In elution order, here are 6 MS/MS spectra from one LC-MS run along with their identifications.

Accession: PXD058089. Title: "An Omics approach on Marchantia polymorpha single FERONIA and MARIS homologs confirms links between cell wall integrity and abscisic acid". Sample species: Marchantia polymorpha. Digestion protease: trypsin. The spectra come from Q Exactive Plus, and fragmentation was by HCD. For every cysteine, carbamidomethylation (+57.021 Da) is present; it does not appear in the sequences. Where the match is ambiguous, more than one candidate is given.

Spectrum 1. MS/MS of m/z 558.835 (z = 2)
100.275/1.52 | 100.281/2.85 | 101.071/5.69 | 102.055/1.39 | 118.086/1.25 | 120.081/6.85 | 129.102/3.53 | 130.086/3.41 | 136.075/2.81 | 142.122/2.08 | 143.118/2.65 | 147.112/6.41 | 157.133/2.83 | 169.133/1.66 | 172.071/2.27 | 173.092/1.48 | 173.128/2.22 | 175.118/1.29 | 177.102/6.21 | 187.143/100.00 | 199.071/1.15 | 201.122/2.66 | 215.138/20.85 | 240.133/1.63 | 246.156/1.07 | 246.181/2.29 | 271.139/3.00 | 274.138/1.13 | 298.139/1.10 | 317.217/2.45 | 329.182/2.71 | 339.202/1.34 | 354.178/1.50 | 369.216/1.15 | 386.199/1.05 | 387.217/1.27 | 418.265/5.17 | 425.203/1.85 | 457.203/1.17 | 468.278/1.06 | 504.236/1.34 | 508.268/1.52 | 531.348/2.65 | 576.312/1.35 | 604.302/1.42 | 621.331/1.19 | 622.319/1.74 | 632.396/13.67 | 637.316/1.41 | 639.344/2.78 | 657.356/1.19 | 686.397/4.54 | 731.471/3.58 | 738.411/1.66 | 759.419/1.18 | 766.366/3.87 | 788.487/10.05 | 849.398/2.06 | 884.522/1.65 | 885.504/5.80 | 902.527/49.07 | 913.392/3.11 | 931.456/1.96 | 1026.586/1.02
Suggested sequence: TINGVTLTAVK
Match probability: 99%
Runners-up: -
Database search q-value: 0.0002; Measured neutral mass: 1115.655 Da
Labelled peaks:
100.275/1.52 [?] | 100.281/2.85 [?] | 101.071/5.69 [?] | 102.055/1.39 [?] | 118.086/1.25 [?] | 120.081/6.85 [?] | 129.102/3.53 [y1-H2O] | 130.086/3.41 [y1-NH3] | 136.075/2.81 [?] | 142.122/2.08 [?] | 143.118/2.65 [?] | 147.112/6.41 [y1] | 157.133/2.83 [?] | 169.133/1.66 [?] | 172.071/2.27 [int NG] | 173.092/1.48 [int TA] | 173.128/2.22 [int VT-CO] | 175.118/1.29 [?] | 177.102/6.21 [?] | 187.143/100.00 [a2] | 199.071/1.15 [?] | 201.122/2.66 [int VT] | 215.138/20.85 [b2] | 240.133/1.63 [?] | 246.156/1.07 [?] | 246.181/2.29 [y2] | 271.139/3.00 [int NGV] | 274.138/1.13 [?] | 298.139/1.10 [?] | 317.217/2.45 [y3] | 329.182/2.71 [b3] | 339.202/1.34 [?] | 354.178/1.50 [?] | 369.216/1.15 [?] | 386.199/1.05 [b4] | 387.217/1.27 [?] | 418.265/5.17 [y4] | 425.203/1.85 [?] | 457.203/1.17 [?] | 468.278/1.06 [?] | 504.236/1.34 [?] | 508.268/1.52 [?] | 531.348/2.65 [y5] | 576.312/1.35 [?] | 604.302/1.42 [?] | 621.331/1.19 [?] | 622.319/1.74 [?] | 632.396/13.67 [y6] | 637.316/1.41 [?] | 639.344/2.78 [?] | 657.356/1.19 [?] | 686.397/4.54 [?] | 731.471/3.58 [y7] | 738.411/1.66 [?] | 759.419/1.18 [?] | 766.366/3.87 [?] | 788.487/10.05 [y8] | 849.398/2.06 [?] | 884.522/1.65 [y9-H2O] | 885.504/5.80 [y9-NH3] | 902.527/49.07 [y9] | 913.392/3.11 [?] | 931.456/1.96 [?] | 1026.586/1.02 [?]

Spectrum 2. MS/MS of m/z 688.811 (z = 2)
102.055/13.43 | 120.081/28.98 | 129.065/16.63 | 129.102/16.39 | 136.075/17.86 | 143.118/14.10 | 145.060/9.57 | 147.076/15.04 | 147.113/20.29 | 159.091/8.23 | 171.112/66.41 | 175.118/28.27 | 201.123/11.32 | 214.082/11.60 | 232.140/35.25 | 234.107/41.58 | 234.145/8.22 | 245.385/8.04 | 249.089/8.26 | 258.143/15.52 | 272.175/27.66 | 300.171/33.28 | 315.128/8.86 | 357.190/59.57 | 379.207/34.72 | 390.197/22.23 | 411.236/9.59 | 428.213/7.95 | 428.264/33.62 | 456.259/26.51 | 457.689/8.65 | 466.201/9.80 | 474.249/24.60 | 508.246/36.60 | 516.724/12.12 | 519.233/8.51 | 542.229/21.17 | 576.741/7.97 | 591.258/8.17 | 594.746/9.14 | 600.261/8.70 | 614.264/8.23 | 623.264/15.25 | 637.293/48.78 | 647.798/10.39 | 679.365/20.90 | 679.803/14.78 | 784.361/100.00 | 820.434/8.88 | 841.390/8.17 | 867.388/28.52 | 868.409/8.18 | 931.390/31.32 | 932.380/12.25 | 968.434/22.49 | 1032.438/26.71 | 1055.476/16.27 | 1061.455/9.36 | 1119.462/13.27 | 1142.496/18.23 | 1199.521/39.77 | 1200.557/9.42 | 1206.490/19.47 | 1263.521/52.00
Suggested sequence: IGSSTM[Oxidation]FEEFGR
Match probability: 99%
Runners-up: -
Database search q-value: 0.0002; From protein: MI domain-containing protein (AXG93_960s1220, A0A176VG49); Protein's organism: Marchantia polymorpha; Measured neutral mass: 1375.607 Da
Labelled peaks:
102.055/13.43 [Imm-E] | 120.081/28.98 [Imm-F] | 129.065/16.63 [?] | 129.102/16.39 [?] | 136.075/17.86 [?] | 143.118/14.10 [a2] | 145.060/9.57 [int GS] | 147.076/15.04 [?] | 147.113/20.29 [?] | 159.091/8.23 [?] | 171.112/66.41 [b2] | 175.118/28.27 [y1] | 201.123/11.32 [?] | 214.082/11.60 [?] | 232.140/35.25 [y2] | 234.107/41.58 [?] | 234.145/8.22 [?] | 245.385/8.04 [?] | 249.089/8.26 [int TM[Oxidation]] | 258.143/15.52 [b3] | 272.175/27.66 [?] | 300.171/33.28 [?] | 315.128/8.86 [?] | 357.190/59.57 [?] | 379.207/34.72 [y3] | 390.197/22.23 [?] | 411.236/9.59 [?] | 428.213/7.95 [b5-H2O] | 428.264/33.62 [?] | 456.259/26.51 [?] | 457.689/8.65 [y7-NH3++] | 466.201/9.80 [y7++] | 474.249/24.60 [?] | 508.246/36.60 [y4] | 516.724/12.12 [y8++] | 519.233/8.51 [?] | 542.229/21.17 [?] | 576.741/7.97 [?] | 591.258/8.17 [?] | 594.746/9.14 [y10-H2O++] | 600.261/8.70 [?] | 614.264/8.23 [?] | 623.264/15.25 [y11-H2O++] | 637.293/48.78 [y5] | 647.798/10.39 [?] | 679.365/20.90 [?] | 679.803/14.78 [p-H2O++] | 784.361/100.00 [y6] | 820.434/8.88 [?] | 841.390/8.17 [?] | 867.388/28.52 [?] | 868.409/8.18 [?] | 931.390/31.32 [y7] | 932.380/12.25 [?] | 968.434/22.49 [?] | 1032.438/26.71 [y8] | 1055.476/16.27 [y9-CH4SO] | 1061.455/9.36 [?] | 1119.462/13.27 [y9] | 1142.496/18.23 [?] | 1199.521/39.77 [y11-CH4SO] | 1200.557/9.42 [?] | 1206.490/19.47 [y10] | 1263.521/52.00 [y11]

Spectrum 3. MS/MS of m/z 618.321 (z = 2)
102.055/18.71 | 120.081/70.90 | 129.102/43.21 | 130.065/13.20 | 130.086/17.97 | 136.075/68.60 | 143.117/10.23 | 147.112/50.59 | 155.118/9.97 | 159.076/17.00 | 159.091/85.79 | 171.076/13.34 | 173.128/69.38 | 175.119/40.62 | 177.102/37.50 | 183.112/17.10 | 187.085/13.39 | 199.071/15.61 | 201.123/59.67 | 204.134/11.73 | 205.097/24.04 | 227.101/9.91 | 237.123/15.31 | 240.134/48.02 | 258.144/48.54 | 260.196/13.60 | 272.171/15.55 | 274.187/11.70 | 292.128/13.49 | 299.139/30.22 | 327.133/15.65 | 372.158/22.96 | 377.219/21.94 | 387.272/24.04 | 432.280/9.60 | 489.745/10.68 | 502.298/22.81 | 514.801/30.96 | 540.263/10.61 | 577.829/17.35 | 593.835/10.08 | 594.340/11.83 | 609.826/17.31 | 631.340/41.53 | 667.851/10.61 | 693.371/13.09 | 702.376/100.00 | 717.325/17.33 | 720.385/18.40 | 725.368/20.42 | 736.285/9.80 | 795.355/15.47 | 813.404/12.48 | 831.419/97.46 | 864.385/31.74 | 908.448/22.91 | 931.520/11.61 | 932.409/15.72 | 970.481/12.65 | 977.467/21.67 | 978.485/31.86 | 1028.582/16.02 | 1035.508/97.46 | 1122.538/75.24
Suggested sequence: LSGFEAEDIVR
Match probability: 90%
Runners-up: -
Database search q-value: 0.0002; From protein: AAA+ ATPase domain-containing protein (AXG93_2016s1270, A0A176VWR6); Protein's organism: Marchantia polymorpha; Measured neutral mass: 1234.627 Da
Labelled peaks:
102.055/18.71 [Imm-E] | 120.081/70.90 [Imm-F] | 129.102/43.21 [?] | 130.065/13.20 [?] | 130.086/17.97 [?] | 136.075/68.60 [?] | 143.117/10.23 [?] | 147.112/50.59 [?] | 155.118/9.97 [?] | 159.076/17.00 [?] | 159.091/85.79 [?] | 171.076/13.34 [?] | 173.128/69.38 [a2] | 175.119/40.62 [y1] | 177.102/37.50 [int GF-CO] | 183.112/17.10 [b2-H2O] | 187.085/13.39 [?] | 199.071/15.61 [?] | 201.123/59.67 [b2] | 204.134/11.73 [?] | 205.097/24.04 [int GF] | 227.101/9.91 [?] | 237.123/15.31 [?] | 240.134/48.02 [b3-H2O] | 258.144/48.54 [b3] | 260.196/13.60 [?] | 272.171/15.55 [?] | 274.187/11.70 [y2] | 292.128/13.49 [int SGF] | 299.139/30.22 [?] | 327.133/15.65 [?] | 372.158/22.96 [?] | 377.219/21.94 [?] | 387.272/24.04 [y3] | 432.280/9.60 [?] | 489.745/10.68 [y8++] | 502.298/22.81 [y4] | 514.801/30.96 [?] | 540.263/10.61 [?] | 577.829/17.35 [?] | 593.835/10.08 [?] | 594.340/11.83 [?] | 609.826/17.31 [?] | 631.340/41.53 [y5] | 667.851/10.61 [?] | 693.371/13.09 [?] | 702.376/100.00 [y6] | 717.325/17.33 [?] | 720.385/18.40 [?] | 725.368/20.42 [?] | 736.285/9.80 [?] | 795.355/15.47 [?] | 813.404/12.48 [y7-H2O] | 831.419/97.46 [y7] | 864.385/31.74 [?] | 908.448/22.91 [?] | 931.520/11.61 [?] | 932.409/15.72 [?] | 970.481/12.65 [?] | 977.467/21.67 [?] | 978.485/31.86 [y8] | 1028.582/16.02 [?] | 1035.508/97.46 [y9] | 1122.538/75.24 [y10]

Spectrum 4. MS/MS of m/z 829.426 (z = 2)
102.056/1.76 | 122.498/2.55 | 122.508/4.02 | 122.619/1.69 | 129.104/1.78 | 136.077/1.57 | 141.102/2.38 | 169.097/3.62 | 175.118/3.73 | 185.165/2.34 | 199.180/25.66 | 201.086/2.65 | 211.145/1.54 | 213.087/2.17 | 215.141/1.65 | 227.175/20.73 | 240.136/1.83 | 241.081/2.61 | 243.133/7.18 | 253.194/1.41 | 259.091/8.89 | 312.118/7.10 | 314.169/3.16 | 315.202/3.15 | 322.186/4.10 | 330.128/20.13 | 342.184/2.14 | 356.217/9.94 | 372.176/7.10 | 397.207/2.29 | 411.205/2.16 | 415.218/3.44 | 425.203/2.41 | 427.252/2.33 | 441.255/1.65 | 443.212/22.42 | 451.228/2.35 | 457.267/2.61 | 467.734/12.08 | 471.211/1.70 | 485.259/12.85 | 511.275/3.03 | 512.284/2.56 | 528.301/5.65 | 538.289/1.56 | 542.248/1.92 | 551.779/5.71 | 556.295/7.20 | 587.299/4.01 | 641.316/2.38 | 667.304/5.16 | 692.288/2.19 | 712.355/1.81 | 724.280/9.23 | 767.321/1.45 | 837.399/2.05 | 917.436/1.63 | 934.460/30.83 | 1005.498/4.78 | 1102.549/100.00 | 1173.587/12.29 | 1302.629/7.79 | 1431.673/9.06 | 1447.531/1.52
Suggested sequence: IIEEAPAPGISEEFR
Match probability: 99%
Runners-up: -
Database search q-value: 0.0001; From protein: Methylcrotonoyl-CoA carboxylase subunit alpha, mitochondrial (AXG93_3437s1140, A0A176W0T2); Protein's organism: Marchantia polymorpha; Measured neutral mass: 1656.837 Da
Labelled peaks:
102.056/1.76 [?] | 122.498/2.55 [?] | 122.508/4.02 [?] | 122.619/1.69 [?] | 129.104/1.78 [?] | 136.077/1.57 [?] | 141.102/2.38 [int AP-CO] | 169.097/3.62 [int AP] | 175.118/3.73 [y1] | 185.165/2.34 [?] | 199.180/25.66 [a2] | 201.086/2.65 [int EA] | 211.145/1.54 [?] | 213.087/2.17 [?] | 215.141/1.65 [?] | 227.175/20.73 [b2] | 240.136/1.83 [int APA] | 241.081/2.61 [int EE-H2O] | 243.133/7.18 [int IE] | 253.194/1.41 [?] | 259.091/8.89 [int EE] | 312.118/7.10 [int EEA-H2O] | 314.169/3.16 [?] | 315.202/3.15 [?] | 322.186/4.10 [y2] | 330.128/20.13 [int EEA] | 342.184/2.14 [?] | 356.217/9.94 [b3] | 372.176/7.10 [int IEE] | 397.207/2.29 [?] | 411.205/2.16 [?] | 415.218/3.44 [?] | 425.203/2.41 [?] | 427.252/2.33 [?] | 441.255/1.65 [?] | 443.212/22.42 [int IEEA] | 451.228/2.35 [y3] | 457.267/2.61 [a4] | 467.734/12.08 [y8++] | 471.211/1.70 [?] | 485.259/12.85 [b4] | 511.275/3.03 [?] | 512.284/2.56 [?] | 528.301/5.65 [a5] | 538.289/1.56 [b5-H2O] | 542.248/1.92 [?] | 551.779/5.71 [y10++] | 556.295/7.20 [b5] | 587.299/4.01 [y11++] | 641.316/2.38 [?] | 667.304/5.16 [y5] | 692.288/2.19 [?] | 712.355/1.81 [?] | 724.280/9.23 [?] | 767.321/1.45 [?] | 837.399/2.05 [?] | 917.436/1.63 [y8-NH3] | 934.460/30.83 [y8] | 1005.498/4.78 [y9] | 1102.549/100.00 [y10] | 1173.587/12.29 [y11] | 1302.629/7.79 [y12] | 1431.673/9.06 [y13] | 1447.531/1.52 [?]

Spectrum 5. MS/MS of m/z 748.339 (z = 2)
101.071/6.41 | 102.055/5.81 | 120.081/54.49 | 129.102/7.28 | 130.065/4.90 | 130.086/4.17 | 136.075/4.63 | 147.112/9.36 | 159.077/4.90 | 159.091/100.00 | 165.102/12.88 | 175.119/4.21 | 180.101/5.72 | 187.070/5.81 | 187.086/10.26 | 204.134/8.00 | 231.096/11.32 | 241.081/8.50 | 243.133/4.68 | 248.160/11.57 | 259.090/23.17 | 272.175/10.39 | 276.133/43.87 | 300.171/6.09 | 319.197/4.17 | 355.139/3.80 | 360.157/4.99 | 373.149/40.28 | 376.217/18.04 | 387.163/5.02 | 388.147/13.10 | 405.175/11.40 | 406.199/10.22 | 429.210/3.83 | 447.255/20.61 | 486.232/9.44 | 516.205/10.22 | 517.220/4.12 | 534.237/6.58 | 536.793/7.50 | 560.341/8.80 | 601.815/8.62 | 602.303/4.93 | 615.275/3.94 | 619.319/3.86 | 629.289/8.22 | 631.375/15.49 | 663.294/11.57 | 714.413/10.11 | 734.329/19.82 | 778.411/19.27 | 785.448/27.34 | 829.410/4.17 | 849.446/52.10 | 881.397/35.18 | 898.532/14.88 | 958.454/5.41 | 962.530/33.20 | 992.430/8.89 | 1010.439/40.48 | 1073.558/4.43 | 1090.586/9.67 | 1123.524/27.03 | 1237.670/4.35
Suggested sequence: DAWLEFAEQSDGK
Match probability: 99%
Runners-up: -
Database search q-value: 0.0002; From protein: Uncharacterized protein (AXG93_4888s1070, A0A176VH96); Protein's organism: Marchantia polymorpha; Measured neutral mass: 1494.663 Da
Labelled peaks:
101.071/6.41 [Imm-Q] | 102.055/5.81 [Imm-E] | 120.081/54.49 [Imm-F] | 129.102/7.28 [y1-H2O] | 130.065/4.90 [?] | 130.086/4.17 [y1-NH3] | 136.075/4.63 [?] | 147.112/9.36 [y1] | 159.077/4.90 [a2] | 159.091/100.00 [Imm-W] | 165.102/12.88 [?] | 175.119/4.21 [?] | 180.101/5.72 [?] | 187.070/5.81 [b2] | 187.086/10.26 [?] | 204.134/8.00 [y2] | 231.096/11.32 [?] | 241.081/8.50 [?] | 243.133/4.68 [int LE] | 248.160/11.57 [?] | 259.090/23.17 [?] | 272.175/10.39 [int WL-CO] | 276.133/43.87 [?] | 300.171/6.09 [int WL] | 319.197/4.17 [?] | 355.139/3.80 [b3-H2O] | 360.157/4.99 [?] | 373.149/40.28 [b3] | 376.217/18.04 [?] | 387.163/5.02 [?] | 388.147/13.10 [int QSDG] | 405.175/11.40 [?] | 406.199/10.22 [?] | 429.210/3.83 [int WLE] | 447.255/20.61 [?] | 486.232/9.44 [b4] | 516.205/10.22 [?] | 517.220/4.12 [y5-NH3] | 534.237/6.58 [?] | 536.793/7.50 [?] | 560.341/8.80 [?] | 601.815/8.62 [?] | 602.303/4.93 [?] | 615.275/3.94 [b5] | 619.319/3.86 [?] | 629.289/8.22 [?] | 631.375/15.49 [?] | 663.294/11.57 [y6] | 714.413/10.11 [?] | 734.329/19.82 [y7] | 778.411/19.27 [?] | 785.448/27.34 [?] | 829.410/4.17 [?] | 849.446/52.10 [?] | 881.397/35.18 [y8] | 898.532/14.88 [?] | 958.454/5.41 [?] | 962.530/33.20 [?] | 992.430/8.89 [y9-H2O] | 1010.439/40.48 [y9] | 1073.558/4.43 [?] | 1090.586/9.67 [?] | 1123.524/27.03 [y10] | 1237.670/4.35 [?]
Probably mixed in: EEFQLAM[Oxidation]ALAGATK (2+, m/z 748.38): y2 at 248.160, b2 at 259.090, y3 at 319.197, y4 at 376.217, y5 at 447.255, y6 at 560.341, y7 at 631.375, y8 at 778.411, y9 at 849.446, y10 at 962.530, y11 at 1090.586

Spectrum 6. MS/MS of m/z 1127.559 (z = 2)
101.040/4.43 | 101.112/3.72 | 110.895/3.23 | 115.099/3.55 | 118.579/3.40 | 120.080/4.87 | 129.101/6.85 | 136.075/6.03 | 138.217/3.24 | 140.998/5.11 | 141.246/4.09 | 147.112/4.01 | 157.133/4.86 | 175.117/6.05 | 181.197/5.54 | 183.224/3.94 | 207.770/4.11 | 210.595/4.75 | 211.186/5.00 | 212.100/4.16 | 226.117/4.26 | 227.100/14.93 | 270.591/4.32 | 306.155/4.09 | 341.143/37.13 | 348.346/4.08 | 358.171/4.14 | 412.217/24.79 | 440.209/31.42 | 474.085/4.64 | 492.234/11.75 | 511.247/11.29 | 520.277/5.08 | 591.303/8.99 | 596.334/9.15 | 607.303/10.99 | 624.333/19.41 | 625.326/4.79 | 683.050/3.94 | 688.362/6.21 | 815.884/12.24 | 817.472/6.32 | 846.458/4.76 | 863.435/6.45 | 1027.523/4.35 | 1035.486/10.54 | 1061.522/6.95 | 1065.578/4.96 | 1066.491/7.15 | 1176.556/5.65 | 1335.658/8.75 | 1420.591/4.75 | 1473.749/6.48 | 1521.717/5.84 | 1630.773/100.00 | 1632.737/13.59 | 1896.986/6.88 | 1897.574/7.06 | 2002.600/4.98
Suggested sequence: ALPENVPLDEDEDLIVWMR
Match probability: 90%
Runners-up: -
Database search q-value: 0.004; Measured neutral mass: 2253.103 Da
Labelled peaks:
101.040/4.43 [?] | 101.112/3.72 [?] | 110.895/3.23 [?] | 115.099/3.55 [?] | 118.579/3.40 [?] | 120.080/4.87 [?] | 129.101/6.85 [?] | 136.075/6.03 [?] | 138.217/3.24 [?] | 140.998/5.11 [?] | 141.246/4.09 [?] | 147.112/4.01 [?] | 157.133/4.86 [a2] | 175.117/6.05 [y1] | 181.197/5.54 [?] | 183.224/3.94 [?] | 207.770/4.11 [?] | 210.595/4.75 [?] | 211.186/5.00 [?] | 212.100/4.16 [?] | 226.117/4.26 [?] | 227.100/14.93 [?] | 270.591/4.32 [?] | 306.155/4.09 [y2] | 341.143/37.13 [int PEN] | 348.346/4.08 [?] | 358.171/4.14 [?] | 412.217/24.79 [?] | 440.209/31.42 [int PENV] | 474.085/4.64 [?] | 492.234/11.75 [y3] | 511.247/11.29 [?] | 520.277/5.08 [?] | 591.303/8.99 [y4] | 596.334/9.15 [a6] | 607.303/10.99 [b6-NH3] | 624.333/19.41 [b6] | 625.326/4.79 [?] | 683.050/3.94 [?] | 688.362/6.21 [?] | 815.884/12.24 [y13++] | 817.472/6.32 [y6] | 846.458/4.76 [?] | 863.435/6.45 [?] | 1027.523/4.35 [?] | 1035.486/10.54 [y17++] | 1061.522/6.95 [b10-NH3] | 1065.578/4.96 [?] | 1066.491/7.15 [?] | 1176.556/5.65 [y9] | 1335.658/8.75 [?] | 1420.591/4.75 [b13-NH3] | 1473.749/6.48 [?] | 1521.717/5.84 [?] | 1630.773/100.00 [y13] | 1632.737/13.59 [?] | 1896.986/6.88 [?] | 1897.574/7.06 [?] | 2002.600/4.98 [?]